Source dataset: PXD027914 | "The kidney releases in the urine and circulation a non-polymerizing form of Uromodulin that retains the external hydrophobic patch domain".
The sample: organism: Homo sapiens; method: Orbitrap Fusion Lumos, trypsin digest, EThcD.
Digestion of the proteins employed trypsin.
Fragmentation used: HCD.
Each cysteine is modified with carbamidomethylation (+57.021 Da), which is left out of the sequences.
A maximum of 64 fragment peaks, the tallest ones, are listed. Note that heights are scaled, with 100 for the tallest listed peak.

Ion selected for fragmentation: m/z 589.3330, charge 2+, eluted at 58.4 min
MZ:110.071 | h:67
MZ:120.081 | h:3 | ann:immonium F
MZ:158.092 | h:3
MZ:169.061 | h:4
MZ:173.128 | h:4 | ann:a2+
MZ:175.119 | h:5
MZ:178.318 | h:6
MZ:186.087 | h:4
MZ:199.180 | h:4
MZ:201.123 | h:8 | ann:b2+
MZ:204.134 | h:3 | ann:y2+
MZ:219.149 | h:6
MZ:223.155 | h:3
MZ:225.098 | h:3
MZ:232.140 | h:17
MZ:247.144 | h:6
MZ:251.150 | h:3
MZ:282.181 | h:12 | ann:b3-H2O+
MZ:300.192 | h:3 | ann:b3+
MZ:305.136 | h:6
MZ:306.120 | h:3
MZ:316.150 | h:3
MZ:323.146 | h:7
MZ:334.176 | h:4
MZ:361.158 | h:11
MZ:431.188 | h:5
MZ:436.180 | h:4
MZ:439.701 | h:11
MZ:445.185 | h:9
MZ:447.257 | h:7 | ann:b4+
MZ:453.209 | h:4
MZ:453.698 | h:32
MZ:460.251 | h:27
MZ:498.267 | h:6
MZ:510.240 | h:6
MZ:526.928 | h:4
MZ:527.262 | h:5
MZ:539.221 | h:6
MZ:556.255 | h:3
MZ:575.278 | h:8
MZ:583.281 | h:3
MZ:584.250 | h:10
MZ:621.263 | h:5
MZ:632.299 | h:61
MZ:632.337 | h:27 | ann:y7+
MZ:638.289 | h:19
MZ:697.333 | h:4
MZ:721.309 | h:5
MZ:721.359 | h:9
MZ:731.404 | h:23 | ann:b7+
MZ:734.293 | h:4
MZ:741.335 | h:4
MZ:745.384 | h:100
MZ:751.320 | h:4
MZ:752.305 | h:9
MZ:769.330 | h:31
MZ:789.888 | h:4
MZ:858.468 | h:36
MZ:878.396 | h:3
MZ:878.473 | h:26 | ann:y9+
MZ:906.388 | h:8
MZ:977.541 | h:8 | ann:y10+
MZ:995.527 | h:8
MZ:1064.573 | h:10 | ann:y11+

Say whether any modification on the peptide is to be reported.
No, nothing to report.

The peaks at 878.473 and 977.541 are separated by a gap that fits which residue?
Gap: 99.068 | Match: valine (V) | Residue mass: 99.068

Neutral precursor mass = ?
1176.651 Da, the result of (m/z minus 1.00728) times 2.

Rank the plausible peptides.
{"ISVFVGQSGVGK": "confident"}

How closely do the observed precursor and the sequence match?
The theoretical value, m/z 589.3324, yields a relative error of +1.0 ppm.

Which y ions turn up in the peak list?
y2, y7, y9, y10 and y11.

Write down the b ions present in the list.
b2, b3, b4 and b7.

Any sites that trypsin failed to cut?
Zero missed sites.